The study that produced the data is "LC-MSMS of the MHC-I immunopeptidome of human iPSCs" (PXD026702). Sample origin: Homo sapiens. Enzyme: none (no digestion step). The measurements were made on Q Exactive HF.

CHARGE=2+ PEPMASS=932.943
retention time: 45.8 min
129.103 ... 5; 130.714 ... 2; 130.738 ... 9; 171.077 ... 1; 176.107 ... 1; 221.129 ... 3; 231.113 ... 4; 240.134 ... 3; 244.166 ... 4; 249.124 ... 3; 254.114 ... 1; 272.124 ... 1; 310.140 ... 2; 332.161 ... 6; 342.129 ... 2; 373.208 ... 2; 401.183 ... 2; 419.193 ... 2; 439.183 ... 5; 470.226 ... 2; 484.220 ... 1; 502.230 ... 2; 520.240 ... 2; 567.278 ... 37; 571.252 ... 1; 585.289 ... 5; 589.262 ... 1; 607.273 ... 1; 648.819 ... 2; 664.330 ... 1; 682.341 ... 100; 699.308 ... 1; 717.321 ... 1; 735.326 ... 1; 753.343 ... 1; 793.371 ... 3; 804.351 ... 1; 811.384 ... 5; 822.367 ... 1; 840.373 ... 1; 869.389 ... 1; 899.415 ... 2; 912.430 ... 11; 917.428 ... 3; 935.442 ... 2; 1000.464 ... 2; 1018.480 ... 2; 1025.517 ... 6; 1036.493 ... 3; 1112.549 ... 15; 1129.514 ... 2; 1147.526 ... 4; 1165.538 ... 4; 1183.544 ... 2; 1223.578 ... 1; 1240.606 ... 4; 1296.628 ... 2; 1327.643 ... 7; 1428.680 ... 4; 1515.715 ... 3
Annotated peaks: [(244.166, "y2"), (373.208, "y3"), (585.289, "y5"), (682.341, "y6"), (811.384, "y7"), (912.430, "y8"), (1025.517, "y9"), (1112.549, "y10"), (1240.606, "y11"), (1327.643, "y12"), (664.330, "y12^2"), (1428.680, "y13"), (1515.715, "y14"), (249.124, "b2"), (753.343, "b7"), (840.373, "b8"), (1183.544, "b11"), (470.226, "y4-H2O"), (567.278, "y5-H2O"), (793.371, "y7-H2O"), (1223.578, "y11-NH3"), (231.113, "b2-H2O"), (332.161, "b3-H2O"), (419.193, "b4-H2O"), (520.240, "b5-H2O"), (607.273, "b6-H2O"), (735.326, "b7-H2O"), (822.367, "b8-H2O"), (935.442, "b9-H2O"), (1036.493, "b10-H2O"), (1165.538, "b11-H2O"), (221.129, "a2"), (310.140, "internal-PPD"), (342.129, "internal-PDE"), (439.183, "internal-EPPD")]
Suggested sequence: FTTSTSQSLTEPPDEKP (prob. 99%)
Mods: none; Calculated monoisotopic mass: 1863.8738 Da; Bond coverage: 13 of 16; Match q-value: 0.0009; Protein: Late secretory pathway protein AVL9 homolog (AVL9, Q8NBF6); Protein positions: 632-648; Measured neutral mass: 1863.871 Da; Order not shown by the fragments: F1-T2, P13-D14, K16-P17